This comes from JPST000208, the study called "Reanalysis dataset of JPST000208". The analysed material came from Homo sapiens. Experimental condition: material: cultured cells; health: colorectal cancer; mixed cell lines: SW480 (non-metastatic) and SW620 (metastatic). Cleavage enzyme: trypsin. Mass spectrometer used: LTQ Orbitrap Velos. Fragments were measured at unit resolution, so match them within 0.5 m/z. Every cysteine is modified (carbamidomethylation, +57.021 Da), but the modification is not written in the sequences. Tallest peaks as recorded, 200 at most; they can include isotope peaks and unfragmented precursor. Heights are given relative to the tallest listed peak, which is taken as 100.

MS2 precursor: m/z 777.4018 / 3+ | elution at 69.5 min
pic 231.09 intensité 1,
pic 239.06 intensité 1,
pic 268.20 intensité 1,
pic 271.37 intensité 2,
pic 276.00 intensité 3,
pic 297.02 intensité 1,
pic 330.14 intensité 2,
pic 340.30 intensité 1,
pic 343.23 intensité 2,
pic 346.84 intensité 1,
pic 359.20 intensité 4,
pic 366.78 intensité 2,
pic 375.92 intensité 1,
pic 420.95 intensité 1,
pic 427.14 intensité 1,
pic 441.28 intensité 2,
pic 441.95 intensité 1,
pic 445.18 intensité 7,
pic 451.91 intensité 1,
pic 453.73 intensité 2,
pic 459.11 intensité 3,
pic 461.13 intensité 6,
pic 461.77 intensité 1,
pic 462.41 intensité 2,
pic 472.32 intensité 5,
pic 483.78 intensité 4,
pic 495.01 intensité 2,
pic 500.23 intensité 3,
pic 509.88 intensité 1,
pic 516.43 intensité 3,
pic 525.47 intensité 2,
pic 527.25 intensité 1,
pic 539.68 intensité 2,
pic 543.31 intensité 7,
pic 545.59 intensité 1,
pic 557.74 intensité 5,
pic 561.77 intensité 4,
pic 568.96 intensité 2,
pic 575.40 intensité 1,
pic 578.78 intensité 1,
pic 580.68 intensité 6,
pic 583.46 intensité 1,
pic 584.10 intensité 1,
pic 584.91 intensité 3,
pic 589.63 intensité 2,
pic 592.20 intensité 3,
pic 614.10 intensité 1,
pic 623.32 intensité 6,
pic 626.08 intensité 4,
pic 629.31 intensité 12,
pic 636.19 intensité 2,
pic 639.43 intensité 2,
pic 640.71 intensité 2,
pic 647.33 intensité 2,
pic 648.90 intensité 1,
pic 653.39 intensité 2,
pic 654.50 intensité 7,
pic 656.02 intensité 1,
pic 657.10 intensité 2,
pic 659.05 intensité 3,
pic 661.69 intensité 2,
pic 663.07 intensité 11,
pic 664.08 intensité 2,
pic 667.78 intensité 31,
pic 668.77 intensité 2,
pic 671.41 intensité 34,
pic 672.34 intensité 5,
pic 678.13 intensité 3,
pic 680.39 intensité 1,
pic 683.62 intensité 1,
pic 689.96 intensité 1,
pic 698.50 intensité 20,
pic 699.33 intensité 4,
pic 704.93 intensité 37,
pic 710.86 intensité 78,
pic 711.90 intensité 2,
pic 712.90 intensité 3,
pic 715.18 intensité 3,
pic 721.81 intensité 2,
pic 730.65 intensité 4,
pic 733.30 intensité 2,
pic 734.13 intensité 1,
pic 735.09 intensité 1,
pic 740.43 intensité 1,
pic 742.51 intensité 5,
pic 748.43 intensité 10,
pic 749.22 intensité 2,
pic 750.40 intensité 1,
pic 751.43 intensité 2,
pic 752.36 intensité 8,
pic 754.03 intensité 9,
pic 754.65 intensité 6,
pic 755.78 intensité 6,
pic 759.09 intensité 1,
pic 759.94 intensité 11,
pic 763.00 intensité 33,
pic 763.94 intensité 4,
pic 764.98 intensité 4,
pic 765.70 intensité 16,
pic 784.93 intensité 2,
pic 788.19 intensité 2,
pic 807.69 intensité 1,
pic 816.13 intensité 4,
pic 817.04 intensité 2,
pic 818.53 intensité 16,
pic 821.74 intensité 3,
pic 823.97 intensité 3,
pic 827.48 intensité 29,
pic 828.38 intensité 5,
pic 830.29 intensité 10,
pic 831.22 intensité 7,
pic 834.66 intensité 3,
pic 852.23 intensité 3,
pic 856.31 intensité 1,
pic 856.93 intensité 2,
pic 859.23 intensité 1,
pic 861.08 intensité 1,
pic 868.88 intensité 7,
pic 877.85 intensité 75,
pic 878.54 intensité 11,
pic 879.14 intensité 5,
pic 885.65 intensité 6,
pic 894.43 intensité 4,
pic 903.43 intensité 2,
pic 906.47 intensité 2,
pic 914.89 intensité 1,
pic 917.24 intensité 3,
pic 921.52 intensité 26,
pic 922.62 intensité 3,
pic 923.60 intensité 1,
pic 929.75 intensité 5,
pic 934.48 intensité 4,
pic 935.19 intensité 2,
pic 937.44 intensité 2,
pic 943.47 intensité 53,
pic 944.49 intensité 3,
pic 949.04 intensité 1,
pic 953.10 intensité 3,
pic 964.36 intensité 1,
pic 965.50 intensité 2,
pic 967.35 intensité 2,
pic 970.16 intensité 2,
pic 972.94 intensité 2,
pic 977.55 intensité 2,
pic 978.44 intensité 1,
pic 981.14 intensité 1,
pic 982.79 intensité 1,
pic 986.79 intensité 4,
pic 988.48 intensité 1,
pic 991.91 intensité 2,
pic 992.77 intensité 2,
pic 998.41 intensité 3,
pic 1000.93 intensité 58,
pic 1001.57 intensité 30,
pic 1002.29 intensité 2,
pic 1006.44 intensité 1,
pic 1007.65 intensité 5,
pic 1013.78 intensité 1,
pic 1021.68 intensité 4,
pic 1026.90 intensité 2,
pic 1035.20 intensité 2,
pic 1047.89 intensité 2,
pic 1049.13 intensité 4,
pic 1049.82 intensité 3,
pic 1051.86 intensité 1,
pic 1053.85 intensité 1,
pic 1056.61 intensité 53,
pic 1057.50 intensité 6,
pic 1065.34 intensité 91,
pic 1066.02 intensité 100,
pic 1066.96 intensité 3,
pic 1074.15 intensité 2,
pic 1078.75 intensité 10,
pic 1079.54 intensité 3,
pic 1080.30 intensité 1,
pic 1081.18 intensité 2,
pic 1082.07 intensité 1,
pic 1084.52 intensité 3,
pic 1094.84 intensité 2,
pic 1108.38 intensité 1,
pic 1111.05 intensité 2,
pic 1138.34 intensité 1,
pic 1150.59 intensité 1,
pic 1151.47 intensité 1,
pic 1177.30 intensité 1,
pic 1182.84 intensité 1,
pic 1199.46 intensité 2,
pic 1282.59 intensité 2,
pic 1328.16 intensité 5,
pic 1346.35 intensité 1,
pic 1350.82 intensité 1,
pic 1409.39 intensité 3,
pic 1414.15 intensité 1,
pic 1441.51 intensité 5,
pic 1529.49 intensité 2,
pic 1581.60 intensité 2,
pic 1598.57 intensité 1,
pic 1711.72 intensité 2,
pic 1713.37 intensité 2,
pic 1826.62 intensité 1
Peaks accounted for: 359.20 = y3; 472.32 = y4; 543.31 = y5; 671.41 = y6; 921.52 = y8; 1049.82 = y9; 663.07 = y11^2; 698.50 = y12^2; 763.00 = y13^2; 827.48 = y14^2; 877.85 = y15^2; 943.47 = y16^2; 629.31 = y16^3; 1000.93 = y17^2; 667.78 = y17^3; 1066.02 = y18^2; 710.86 = y18^3; 748.43 = y19^3; 330.14 = b3; 445.18 = b4; 830.29 = b14^2; 894.43 = b15^2; 1078.75 = b19^2; 754.03 = y13-H2O^2; 818.53 = y14-H2O^2; 1056.61 = y18-H2O^2; 765.70 = b13-NH3^2; 704.93 = y18-H2O^3 or b12^2; 672.34 = y6 13C; 922.62 = y8 13C
Proposed peptide: SIEDMTEEAFQKHIQALAIR - very high
Elemental formula: C101H164N28O33S | Precursor error: +4.3 ppm | Intensity explained: 58% | From protein: Insulin-degrading enzyme (IDE, P14735) | Neutral mass: 2329.184 Da | Order not fixed by the main ion series: F10-Q11, H13-I14, A18-I19